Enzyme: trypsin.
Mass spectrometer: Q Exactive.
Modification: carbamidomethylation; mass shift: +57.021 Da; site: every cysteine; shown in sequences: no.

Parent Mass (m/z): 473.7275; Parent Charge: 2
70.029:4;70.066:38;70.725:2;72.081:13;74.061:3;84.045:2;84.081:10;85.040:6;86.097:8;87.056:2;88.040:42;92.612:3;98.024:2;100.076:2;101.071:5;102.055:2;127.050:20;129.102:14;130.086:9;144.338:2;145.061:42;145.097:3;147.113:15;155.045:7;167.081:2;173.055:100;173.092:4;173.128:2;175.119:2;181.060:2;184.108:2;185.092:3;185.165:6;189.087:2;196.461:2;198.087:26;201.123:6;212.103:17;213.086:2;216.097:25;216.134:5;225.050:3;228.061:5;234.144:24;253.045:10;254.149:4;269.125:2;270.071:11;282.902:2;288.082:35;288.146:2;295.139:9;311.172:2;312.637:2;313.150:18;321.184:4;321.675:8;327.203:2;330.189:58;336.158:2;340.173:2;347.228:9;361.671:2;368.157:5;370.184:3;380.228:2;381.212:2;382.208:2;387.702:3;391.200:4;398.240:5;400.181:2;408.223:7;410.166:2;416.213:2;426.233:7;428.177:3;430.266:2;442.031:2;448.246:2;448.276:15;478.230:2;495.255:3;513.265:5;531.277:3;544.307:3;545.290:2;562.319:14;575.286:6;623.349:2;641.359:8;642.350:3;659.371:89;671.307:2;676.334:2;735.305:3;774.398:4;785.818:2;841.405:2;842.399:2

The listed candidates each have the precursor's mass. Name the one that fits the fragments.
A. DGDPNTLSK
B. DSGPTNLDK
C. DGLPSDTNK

Answer: A
The b and y ions that match come to 12 for A, 2 for B and 5 for C.

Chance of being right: 0.99
Fragment ions: 70.066 P immonium | 74.061 T immonium | 84.081 K-NH3 immonium | 86.097 L/I immonium | 87.056 N immonium | 88.040 a1 | 129.102 y1-H2O | 130.086 y1-NH3 | 145.061 a2 | 147.113 y1 | 155.045 b2-H2O | 173.055 b2 | 173.128 internal LS-CO | 184.108 internal PN-CO | 185.092 internal DP-CO | 198.087 internal NT-H2O | 201.123 internal LS | 212.103 internal PN | 213.086 internal DP | 216.097 internal NT | 216.134 y2-H2O | 234.144 y2 | 270.071 b3-H2O | 288.082 b3 | 295.139 internal PNT-H2O | 313.150 internal PNT | 321.184 y6-H2O(2+) | 321.675 y6-NH3(2+) | 330.189 y6(2+) | 347.228 y3 | 387.702 y7(2+) | 416.213 y8(2+) | 426.233 internal PNTL | 428.177 internal DPNT | 430.266 y4-H2O | 448.276 y4 | 513.265 internal PNTLS | 544.307 y5-H2O | 545.290 y5-NH3 | 562.319 y5 | 641.359 y6-H2O | 642.350 y6-NH3 | 659.371 y6 | 774.398 y7